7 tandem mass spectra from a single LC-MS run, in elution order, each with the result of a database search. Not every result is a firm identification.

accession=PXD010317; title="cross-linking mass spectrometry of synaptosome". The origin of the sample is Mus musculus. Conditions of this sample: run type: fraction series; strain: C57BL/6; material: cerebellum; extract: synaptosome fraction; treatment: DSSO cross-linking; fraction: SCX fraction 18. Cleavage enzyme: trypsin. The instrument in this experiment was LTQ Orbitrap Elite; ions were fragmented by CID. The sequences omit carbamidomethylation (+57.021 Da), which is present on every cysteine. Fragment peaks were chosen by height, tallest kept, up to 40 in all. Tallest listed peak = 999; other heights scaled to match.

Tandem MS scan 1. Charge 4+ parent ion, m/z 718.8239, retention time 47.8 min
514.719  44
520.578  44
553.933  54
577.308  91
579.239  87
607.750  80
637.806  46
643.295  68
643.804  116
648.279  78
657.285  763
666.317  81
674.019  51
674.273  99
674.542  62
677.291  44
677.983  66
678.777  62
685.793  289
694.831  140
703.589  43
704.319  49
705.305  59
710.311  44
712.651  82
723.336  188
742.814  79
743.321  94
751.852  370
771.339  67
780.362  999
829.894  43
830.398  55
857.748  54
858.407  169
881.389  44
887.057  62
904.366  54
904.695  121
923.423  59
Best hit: SRAPGGEDEEEGVGGGGGGGELRGEGATDGR
Est. probability: 90%
PTMs: none
Formula: C111H178N40O50
Error: +1.7 ppm
Matched intensity: 76%
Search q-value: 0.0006
Organism: Mus musculus
Peak labels:
514.719  44 = b10^2
520.578  44 = y18^3
553.933  54 = unassigned
577.308  91 = unassigned
579.239  87 = b11^2
607.750  80 = b12^2
637.806  46 = y13^2
643.295  68 = unassigned
643.804  116 = unassigned
648.279  78 = b13-H2O^2
657.285  763 = b13^2
666.317  81 = y14^2
674.019  51 = unassigned
674.273  99 = unassigned
674.542  62 = unassigned
677.291  44 = b14-NH3^2
677.983  66 = unassigned
678.777  62 = unassigned
685.793  289 = b14^2
694.831  140 = y15^2
703.589  43 = unassigned
704.319  49 = b23^3
705.305  59 = y7
710.311  44 = unassigned
712.651  82 = unassigned
723.336  188 = y16^2
742.814  79 = b16^2
743.321  94 = b16^2 13C
751.852  370 = y17^2
771.339  67 = b17^2
780.362  999 = y18^2
829.894  43 = y19^2
830.398  55 = y19^2 13C
857.748  54 = unassigned
858.407  169 = y20^2
881.389  44 = unassigned
887.057  62 = unassigned
904.366  54 = unassigned
904.695  121 = unassigned
923.423  59 = unassigned

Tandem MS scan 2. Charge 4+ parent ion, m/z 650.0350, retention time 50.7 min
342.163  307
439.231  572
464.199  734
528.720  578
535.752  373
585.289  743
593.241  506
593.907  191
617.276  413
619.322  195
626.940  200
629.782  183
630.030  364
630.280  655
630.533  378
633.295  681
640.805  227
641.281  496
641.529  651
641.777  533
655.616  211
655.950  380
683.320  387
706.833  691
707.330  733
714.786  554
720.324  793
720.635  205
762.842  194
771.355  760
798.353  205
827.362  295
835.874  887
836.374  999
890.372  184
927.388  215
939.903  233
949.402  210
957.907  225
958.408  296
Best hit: THVTPM[+15.9949]DEEENEVNHVSGGQESR
Est. probability: 90%
PTMs: oxidation on M6
Formula: C103H161N33O44S
Error: +0.5 ppm
Matched intensity: 73%
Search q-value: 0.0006
Organism: Mus musculus
Peak labels:
342.163  307 = b6^2
439.231  572 = b4
464.199  734 = b8^2
528.720  578 = b9^2
535.752  373 = y10^2
585.289  743 = y11^2
593.241  506 = b10^2
593.907  191 = unassigned
617.276  413 = unassigned
619.322  195 = b6-CH4SO
626.940  200 = unassigned
629.782  183 = unassigned
630.030  364 = unassigned
630.280  655 = unassigned
630.533  378 = unassigned
633.295  681 = y6
640.805  227 = y12-H2O^2
641.281  496 = unassigned
641.529  651 = unassigned
641.777  533 = unassigned
655.616  211 = b17^3
655.950  380 = b17^3 13C
683.320  387 = b6
706.833  691 = y13^2
707.330  733 = y13^2 13C
714.786  554 = b12^2
720.324  793 = y7
720.635  205 = unassigned
762.842  194 = y14-NH3^2
771.355  760 = y14^2
798.353  205 = b7
827.362  295 = y15-NH3^2
835.874  887 = y15^2
836.374  999 = y15^2 13C
890.372  184 = unassigned
927.388  215 = b8
939.903  233 = unassigned
949.402  210 = y17-NH3^2
957.907  225 = y17^2
958.408  296 = y17^2 13C

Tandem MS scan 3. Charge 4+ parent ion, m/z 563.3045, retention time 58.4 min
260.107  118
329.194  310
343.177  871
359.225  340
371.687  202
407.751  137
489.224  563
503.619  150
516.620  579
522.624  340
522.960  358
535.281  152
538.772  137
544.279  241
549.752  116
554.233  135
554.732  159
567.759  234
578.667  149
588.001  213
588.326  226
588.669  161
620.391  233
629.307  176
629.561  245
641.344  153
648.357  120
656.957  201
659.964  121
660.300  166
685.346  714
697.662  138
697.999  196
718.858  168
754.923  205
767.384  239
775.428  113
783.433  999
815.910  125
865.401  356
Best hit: LGPRPVPPPRPENTGPVCPGR
Est. probability: 90%
PTMs: only the fixed ones
Formula: C98H160N32O27S
Error: +1.7 ppm
Matched intensity: 63%
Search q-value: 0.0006
Organism: Mus musculus
Peak labels:
260.107  118 = VC internal
329.194  310 = y3
343.177  871 = y6^2
359.225  340 = b7^2
371.687  202 = y7^2
407.751  137 = b8^2
489.224  563 = y4
503.619  150 = b14^3
516.620  579 = unassigned
522.624  340 = b15^3
522.960  358 = b15^3 13C
535.281  152 = unassigned
538.772  137 = unassigned
544.279  241 = y15^3
549.752  116 = unassigned
554.233  135 = unassigned
554.732  159 = unassigned
567.759  234 = unassigned
578.667  149 = unassigned
588.001  213 = b17^3
588.326  226 = unassigned
588.669  161 = unassigned
620.391  233 = b6
629.307  176 = unassigned
629.561  245 = unassigned
641.344  153 = b18^3
648.357  120 = unassigned
656.957  201 = unassigned
659.964  121 = unassigned
660.300  166 = unassigned
685.346  714 = y6
697.662  138 = unassigned
697.999  196 = unassigned
718.858  168 = y13^2
754.923  205 = b14^2
767.384  239 = y14^2
775.428  113 = unassigned
783.433  999 = b15^2
815.910  125 = y15^2
865.401  356 = unassigned

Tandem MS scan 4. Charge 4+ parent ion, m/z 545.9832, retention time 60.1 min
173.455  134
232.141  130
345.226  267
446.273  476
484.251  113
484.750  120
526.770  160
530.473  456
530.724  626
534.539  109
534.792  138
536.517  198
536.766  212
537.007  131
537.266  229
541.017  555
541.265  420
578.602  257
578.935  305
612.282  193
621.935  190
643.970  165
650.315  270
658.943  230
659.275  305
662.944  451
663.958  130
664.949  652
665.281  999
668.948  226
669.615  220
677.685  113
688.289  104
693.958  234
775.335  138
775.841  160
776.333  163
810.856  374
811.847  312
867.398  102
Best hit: TSEDNMTHMVTHM[+15.9949]PDQYK
Est. probability: 30%
Alternative assignments: TSEDNMTHM[+15.9949]VTHMPDQYK (confidence 15%); TSEDNM[+15.9949]THMVTHMPDQYK (confidence 10%)
The fragments leave the site open.
Peak labels (top candidate):
173.455  134 = unassigned
232.141  130 = unassigned
345.226  267 = unassigned
446.273  476 = unassigned
484.251  113 = unassigned
484.750  120 = unassigned
526.770  160 = unassigned
530.473  456 = unassigned
530.724  626 = unassigned
534.539  109 = unassigned
534.792  138 = unassigned
536.517  198 = unassigned
536.766  212 = unassigned
537.007  131 = unassigned
537.266  229 = unassigned
541.017  555 = unassigned
541.265  420 = unassigned
578.602  257 = unassigned
578.935  305 = unassigned
612.282  193 = unassigned
621.935  190 = y15^3
643.970  165 = unassigned
650.315  270 = y5
658.943  230 = unassigned
659.275  305 = unassigned
662.944  451 = unassigned
663.958  130 = unassigned
664.949  652 = y16^3
665.281  999 = y16^3 13C
668.948  226 = unassigned
669.615  220 = unassigned
677.685  113 = unassigned
688.289  104 = unassigned
693.958  234 = y17^3
775.335  138 = unassigned
775.841  160 = unassigned
776.333  163 = unassigned
810.856  374 = unassigned
811.847  312 = unassigned
867.398  102 = unassigned

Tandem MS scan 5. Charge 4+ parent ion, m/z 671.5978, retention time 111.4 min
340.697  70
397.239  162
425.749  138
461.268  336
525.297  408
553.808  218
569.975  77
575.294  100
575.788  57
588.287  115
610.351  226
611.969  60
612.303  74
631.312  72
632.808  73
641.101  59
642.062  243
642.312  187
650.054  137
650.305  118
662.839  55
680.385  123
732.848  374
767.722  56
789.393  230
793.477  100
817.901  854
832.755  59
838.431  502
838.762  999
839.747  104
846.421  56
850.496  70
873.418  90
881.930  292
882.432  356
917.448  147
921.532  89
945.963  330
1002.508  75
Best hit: AVGRPAQLGAQGLEADAQQWEFGKR
Est. probability: 90%
PTMs: none
Formula: C117H183N37O36
Error: -0.2 ppm
Matched intensity: 84%
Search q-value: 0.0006
Organism: Mus musculus
Peak labels:
340.697  70 = b7^2
397.239  162 = b8^2
425.749  138 = b9^2
461.268  336 = b10^2
525.297  408 = b11^2
553.808  218 = b12^2
569.975  77 = unassigned
575.294  100 = y9^2
575.788  57 = unassigned
588.287  115 = y15^3
610.351  226 = b13^2
611.969  60 = y16^3
612.303  74 = y16^3 13C
631.312  72 = unassigned
632.808  73 = y10^2
641.101  59 = unassigned
642.062  243 = unassigned
642.312  187 = unassigned
650.054  137 = unassigned
650.305  118 = unassigned
662.839  55 = unassigned
680.385  123 = b7
732.848  374 = y12^2
767.722  56 = unassigned
789.393  230 = y13^2
793.477  100 = b8
817.901  854 = y14^2
832.755  59 = unassigned
838.431  502 = y23^3
838.762  999 = y23^3 13C
839.747  104 = unassigned
846.421  56 = unassigned
850.496  70 = b9
873.418  90 = y15-NH3^2
881.930  292 = y15^2
882.432  356 = y15^2 13C
917.448  147 = y16^2
921.532  89 = b10
945.963  330 = y17^2
1002.508  75 = y18^2

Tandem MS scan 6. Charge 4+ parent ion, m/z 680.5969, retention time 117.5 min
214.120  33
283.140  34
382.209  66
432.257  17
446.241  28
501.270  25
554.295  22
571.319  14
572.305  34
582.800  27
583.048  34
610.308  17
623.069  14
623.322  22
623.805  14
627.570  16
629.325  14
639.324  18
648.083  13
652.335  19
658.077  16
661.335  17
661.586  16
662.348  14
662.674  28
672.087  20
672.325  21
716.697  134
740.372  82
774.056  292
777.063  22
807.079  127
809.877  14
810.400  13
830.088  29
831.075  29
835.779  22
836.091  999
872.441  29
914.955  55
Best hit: NVSVTAYRPLGGSGGGFHLMDDTVIR
Est. probability: 90%
PTMs: none
Formula: C118H187N35O37S
Error: +1.4 ppm
Matched intensity: 82%
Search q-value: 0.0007
Peak labels:
214.120  33 = b2
283.140  34 = b3-H2O
382.209  66 = b4-H2O
432.257  17 = unassigned
446.241  28 = b8^2
501.270  25 = b5
554.295  22 = b6-H2O
571.319  14 = unassigned
572.305  34 = b6
582.800  27 = unassigned
583.048  34 = unassigned
610.308  17 = y18^3
623.069  14 = unassigned
623.322  22 = unassigned
623.805  14 = unassigned
627.570  16 = unassigned
629.325  14 = unassigned
639.324  18 = unassigned
648.083  13 = unassigned
652.335  19 = y11^2
658.077  16 = unassigned
661.335  17 = unassigned
661.586  16 = unassigned
662.348  14 = y19^3
662.674  28 = unassigned
672.087  20 = unassigned
672.325  21 = y12-NH3^2
716.697  134 = y20^3
740.372  82 = y21^3
774.056  292 = y22^3
777.063  22 = unassigned
807.079  127 = y23^3
809.877  14 = y16^2
810.400  13 = unassigned
830.088  29 = unassigned
831.075  29 = unassigned
835.779  22 = unassigned
836.091  999 = y24^3
872.441  29 = unassigned
914.955  55 = y18^2

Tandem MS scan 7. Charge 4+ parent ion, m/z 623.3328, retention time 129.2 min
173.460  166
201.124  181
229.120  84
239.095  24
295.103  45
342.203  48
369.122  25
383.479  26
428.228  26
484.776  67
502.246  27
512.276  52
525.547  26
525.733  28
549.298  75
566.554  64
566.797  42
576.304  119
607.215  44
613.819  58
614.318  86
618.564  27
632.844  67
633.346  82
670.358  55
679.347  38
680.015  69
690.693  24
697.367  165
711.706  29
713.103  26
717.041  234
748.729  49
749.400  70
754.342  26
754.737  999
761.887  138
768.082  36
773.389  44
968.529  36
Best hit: DIILREDLEELQAQYPNRFK
Est. probability: 90%
PTMs: none
Formula: C111H176N30O35
Error: +4.3 ppm
Matched intensity: 72%
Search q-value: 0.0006
Organism: Mus musculus
Peak labels:
173.460  166 = unassigned
201.124  181 = a2
229.120  84 = b2
239.095  24 = unassigned
295.103  45 = unassigned
342.203  48 = b3
369.122  25 = unassigned
383.479  26 = unassigned
428.228  26 = unassigned
484.776  67 = b8^2
502.246  27 = unassigned
512.276  52 = y8^2
525.547  26 = unassigned
525.733  28 = unassigned
549.298  75 = b9^2
566.554  64 = unassigned
566.797  42 = unassigned
576.304  119 = y9^2
607.215  44 = unassigned
613.819  58 = b10^2
614.318  86 = b10^2 13C
618.564  27 = unassigned
632.844  67 = y10^2
633.346  82 = y10^2 13C
670.358  55 = b11^2
679.347  38 = y16^3
680.015  69 = unassigned
690.693  24 = unassigned
697.367  165 = y11^2
711.706  29 = unassigned
713.103  26 = unassigned
717.041  234 = y17^3
748.729  49 = unassigned
749.400  70 = unassigned
754.342  26 = unassigned
754.737  999 = y18^3
761.887  138 = y12^2
768.082  36 = unassigned
773.389  44 = unassigned
968.529  36 = unassigned